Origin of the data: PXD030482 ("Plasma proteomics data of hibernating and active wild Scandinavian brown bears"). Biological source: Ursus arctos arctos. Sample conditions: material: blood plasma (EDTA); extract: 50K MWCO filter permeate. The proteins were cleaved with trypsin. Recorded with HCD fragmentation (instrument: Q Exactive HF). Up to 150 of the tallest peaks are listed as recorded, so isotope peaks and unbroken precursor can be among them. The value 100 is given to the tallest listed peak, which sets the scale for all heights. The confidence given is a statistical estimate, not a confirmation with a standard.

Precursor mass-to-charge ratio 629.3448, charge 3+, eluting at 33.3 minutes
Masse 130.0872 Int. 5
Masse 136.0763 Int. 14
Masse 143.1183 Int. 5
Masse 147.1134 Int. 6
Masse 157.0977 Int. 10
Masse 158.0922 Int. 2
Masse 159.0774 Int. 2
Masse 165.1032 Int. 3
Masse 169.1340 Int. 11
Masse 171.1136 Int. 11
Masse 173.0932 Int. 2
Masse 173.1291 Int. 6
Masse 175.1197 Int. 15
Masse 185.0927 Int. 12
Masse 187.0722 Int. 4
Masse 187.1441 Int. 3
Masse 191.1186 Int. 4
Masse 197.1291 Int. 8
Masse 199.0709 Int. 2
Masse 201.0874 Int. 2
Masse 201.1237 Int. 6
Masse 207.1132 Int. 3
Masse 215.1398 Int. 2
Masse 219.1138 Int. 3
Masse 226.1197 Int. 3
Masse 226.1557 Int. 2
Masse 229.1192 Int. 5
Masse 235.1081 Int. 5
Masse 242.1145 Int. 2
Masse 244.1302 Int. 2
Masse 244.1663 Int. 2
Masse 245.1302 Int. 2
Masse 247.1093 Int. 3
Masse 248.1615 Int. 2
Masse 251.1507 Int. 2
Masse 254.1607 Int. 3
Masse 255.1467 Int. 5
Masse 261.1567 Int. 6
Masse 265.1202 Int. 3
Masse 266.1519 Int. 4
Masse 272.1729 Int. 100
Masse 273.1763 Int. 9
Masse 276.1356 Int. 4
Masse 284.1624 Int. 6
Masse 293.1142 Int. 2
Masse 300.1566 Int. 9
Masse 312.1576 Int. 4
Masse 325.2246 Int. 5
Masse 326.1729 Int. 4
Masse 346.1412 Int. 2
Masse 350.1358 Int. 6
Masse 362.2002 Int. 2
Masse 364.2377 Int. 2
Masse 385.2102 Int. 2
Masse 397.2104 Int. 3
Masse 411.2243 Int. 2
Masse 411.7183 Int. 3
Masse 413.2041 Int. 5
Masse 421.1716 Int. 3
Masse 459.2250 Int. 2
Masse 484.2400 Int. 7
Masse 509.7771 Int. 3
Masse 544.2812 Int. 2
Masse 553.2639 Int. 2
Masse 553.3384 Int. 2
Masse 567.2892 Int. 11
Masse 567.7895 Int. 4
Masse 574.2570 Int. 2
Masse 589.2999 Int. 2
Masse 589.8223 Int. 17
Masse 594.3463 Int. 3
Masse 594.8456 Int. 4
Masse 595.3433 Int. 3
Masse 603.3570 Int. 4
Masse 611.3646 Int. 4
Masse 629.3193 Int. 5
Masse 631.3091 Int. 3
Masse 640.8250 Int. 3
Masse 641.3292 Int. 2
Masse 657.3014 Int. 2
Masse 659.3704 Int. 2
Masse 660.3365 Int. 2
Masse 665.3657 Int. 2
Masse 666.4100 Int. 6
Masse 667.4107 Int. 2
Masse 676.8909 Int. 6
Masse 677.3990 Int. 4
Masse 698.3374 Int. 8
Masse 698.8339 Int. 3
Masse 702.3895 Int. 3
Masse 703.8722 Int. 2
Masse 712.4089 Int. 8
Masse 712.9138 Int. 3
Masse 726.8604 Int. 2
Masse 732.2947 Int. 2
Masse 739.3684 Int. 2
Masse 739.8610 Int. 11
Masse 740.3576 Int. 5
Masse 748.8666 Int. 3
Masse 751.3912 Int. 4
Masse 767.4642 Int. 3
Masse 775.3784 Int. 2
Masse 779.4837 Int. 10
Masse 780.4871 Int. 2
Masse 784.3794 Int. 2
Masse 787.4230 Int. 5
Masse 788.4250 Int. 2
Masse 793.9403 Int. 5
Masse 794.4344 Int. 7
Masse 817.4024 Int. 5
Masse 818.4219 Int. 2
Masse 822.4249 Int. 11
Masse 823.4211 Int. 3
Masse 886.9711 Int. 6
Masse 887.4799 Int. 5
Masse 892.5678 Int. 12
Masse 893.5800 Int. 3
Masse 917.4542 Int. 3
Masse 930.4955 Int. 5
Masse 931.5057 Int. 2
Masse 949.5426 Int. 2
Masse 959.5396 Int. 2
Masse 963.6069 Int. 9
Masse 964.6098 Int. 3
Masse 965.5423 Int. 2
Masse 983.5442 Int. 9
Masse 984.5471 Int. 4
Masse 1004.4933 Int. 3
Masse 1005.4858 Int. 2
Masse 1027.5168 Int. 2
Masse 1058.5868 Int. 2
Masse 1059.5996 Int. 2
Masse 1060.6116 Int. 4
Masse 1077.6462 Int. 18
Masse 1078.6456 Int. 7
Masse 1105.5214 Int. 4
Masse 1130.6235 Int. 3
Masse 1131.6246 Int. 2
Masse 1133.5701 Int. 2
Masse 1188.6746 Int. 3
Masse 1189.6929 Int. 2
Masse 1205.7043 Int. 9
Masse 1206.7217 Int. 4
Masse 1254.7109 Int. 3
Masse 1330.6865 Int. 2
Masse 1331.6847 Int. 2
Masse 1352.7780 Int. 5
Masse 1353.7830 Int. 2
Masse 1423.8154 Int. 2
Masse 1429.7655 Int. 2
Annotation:
147.1134: y1
248.1615: y2
411.2243: y3
779.4837: y6
892.5678: y7
963.6069: y8
1077.6462: y9
1205.7043: y10
603.3570: y10++
1352.7780: y11
676.8909: y11++
1423.8154: y12
712.4089: y12++
793.9403: y13++
886.9711: y15++
171.1136: b2
300.1566: b3
130.0872: y1-NH3
1060.6116: y9-NH3
1188.6746: y10-NH3
594.3463: y10-H2O++
594.8456: y10-NH3++
143.1183: a2
350.1358: internal GEY
421.1716: internal GEYA
136.0763: imm. Y
595.3433: y10-NH3++ isotope
712.9138: y12++ isotope
780.4871: y6 isotope
887.4799: y15++ isotope
964.6098: y8 isotope
1078.6456: y9 isotope
1353.7830: y11 isotope
ID: LGEYAFQNALLVRYTK
Confidence in the match: 99%
Modifications: none
Mass error: +1.5 ppm
Intensity explained: 26%
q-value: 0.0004
Measured neutral mass: 1885.013 Da